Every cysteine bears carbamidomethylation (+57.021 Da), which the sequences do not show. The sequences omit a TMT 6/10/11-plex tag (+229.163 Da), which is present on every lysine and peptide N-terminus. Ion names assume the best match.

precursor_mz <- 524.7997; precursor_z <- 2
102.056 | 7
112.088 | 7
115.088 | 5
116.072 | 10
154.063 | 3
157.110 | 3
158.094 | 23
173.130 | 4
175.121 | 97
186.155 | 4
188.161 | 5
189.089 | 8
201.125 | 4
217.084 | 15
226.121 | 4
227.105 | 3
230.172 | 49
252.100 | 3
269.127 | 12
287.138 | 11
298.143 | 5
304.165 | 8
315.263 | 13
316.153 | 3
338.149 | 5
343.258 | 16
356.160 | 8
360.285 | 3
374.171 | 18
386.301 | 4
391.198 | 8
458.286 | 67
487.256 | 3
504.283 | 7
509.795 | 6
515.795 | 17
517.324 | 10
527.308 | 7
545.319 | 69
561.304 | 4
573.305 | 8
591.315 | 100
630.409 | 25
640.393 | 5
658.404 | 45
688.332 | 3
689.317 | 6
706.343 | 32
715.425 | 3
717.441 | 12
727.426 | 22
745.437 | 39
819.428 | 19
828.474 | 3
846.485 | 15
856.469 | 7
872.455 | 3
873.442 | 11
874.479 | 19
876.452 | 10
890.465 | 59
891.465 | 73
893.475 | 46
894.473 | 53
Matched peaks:
y(5) 591.315
y(1) 175.121
b(3) 545.319
b(2) 458.286
intact tag 230.172
b(4) 658.404
b(5) 745.437
y(6) 706.343
a(4) 630.409
y(1)-NH3 158.094
b(5)-H2O 727.426
b(6) 874.479
y(3)-NH3 374.171
precursor-H2O²⁺ 515.795
b(1) 343.258
internal SE 217.084
a(6) 846.485
a(1) 315.263
a(5) 717.441
y(2)-NH3 287.138
a(3) 517.324
internal SE-CO 189.089
y(5)-H2O 573.305
y(3) 391.198
y(2) 304.165
immonium E 102.056
y(4) 504.283
immonium R-NH3 112.088
b(3)-H2O 527.308
b(6)-H2O 856.469
y(6)-NH3 689.317
b(4)-H2O 640.393
internal DSL-H2O 298.143
internal SL-CO 173.130
internal SL 201.125
internal DSL 316.153
y(1)-H2O 157.110
y(4)-NH3 487.256
y(6)-H2O 688.332
Proposed peptides:
1. LDSLSER: 0.99
Mods: only the fixed ones
Molecular formula: C41[13C]4H78N11[15N]O16
Calculated monoisotopic mass: 1047.5763 Da
Mass error: +8.1 ppm
Share of listed intensity explained: 69%
Cleavages seen: 6 of 6
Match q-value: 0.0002
Organism: Desulfitobacterium hafniense
Residues the ladder does not order: none

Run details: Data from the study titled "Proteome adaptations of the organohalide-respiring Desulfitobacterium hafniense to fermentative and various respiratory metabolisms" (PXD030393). The sample material stems from Desulfitobacterium hafniense DCB-2. The digest was prepared with trypsin. Fragment spectra were generated by HCD and measured on Orbitrap Fusion Lumos.